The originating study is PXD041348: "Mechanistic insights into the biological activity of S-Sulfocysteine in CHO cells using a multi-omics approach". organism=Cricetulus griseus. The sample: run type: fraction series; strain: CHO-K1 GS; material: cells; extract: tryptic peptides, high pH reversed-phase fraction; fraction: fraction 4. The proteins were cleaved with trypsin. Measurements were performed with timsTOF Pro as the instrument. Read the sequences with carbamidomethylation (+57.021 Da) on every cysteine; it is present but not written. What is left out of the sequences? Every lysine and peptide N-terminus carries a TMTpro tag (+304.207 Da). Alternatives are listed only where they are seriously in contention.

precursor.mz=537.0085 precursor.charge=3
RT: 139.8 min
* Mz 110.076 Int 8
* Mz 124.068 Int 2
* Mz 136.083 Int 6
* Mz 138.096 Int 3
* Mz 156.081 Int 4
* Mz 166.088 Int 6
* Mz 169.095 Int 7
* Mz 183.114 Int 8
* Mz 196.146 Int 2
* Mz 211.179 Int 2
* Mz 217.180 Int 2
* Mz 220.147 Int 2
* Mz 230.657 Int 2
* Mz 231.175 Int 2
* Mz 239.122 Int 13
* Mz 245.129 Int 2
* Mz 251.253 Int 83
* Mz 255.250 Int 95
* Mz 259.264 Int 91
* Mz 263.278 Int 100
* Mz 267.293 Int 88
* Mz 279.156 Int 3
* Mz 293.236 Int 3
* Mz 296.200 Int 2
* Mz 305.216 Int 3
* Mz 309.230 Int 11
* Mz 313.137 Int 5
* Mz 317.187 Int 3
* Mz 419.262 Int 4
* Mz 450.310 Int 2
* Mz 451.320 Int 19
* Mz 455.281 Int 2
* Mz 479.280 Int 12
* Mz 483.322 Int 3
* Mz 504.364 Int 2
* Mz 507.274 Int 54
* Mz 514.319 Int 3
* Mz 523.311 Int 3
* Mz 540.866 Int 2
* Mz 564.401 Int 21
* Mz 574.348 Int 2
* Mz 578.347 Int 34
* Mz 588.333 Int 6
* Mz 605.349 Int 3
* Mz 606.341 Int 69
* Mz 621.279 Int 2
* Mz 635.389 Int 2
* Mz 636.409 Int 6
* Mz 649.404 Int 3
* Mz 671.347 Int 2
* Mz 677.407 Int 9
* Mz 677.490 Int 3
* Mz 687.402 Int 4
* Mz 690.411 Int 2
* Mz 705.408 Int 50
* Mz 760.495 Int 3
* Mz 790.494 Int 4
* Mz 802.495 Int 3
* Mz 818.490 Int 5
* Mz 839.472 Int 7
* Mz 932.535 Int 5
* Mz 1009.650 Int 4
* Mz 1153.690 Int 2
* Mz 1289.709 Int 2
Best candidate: DSVVLNLLK (firm)
Calculated mass: 1608.0107 Da; Species: Cricetulus griseus; Observed mass: 1608.004 Da; Order not fixed by the main ion series: D1-S2
Fragment annotation: 451.32 y1, 564.40 y2, 677.49 y3, 507.27 b2, 606.34 b3, 705.41 b4, 818.49 b5, 932.54 b6, 588.33 b3-H2O, 687.40 b4-H2O, 479.28 a2, 578.35 a3, 790.49 a5, 305.22 intact tag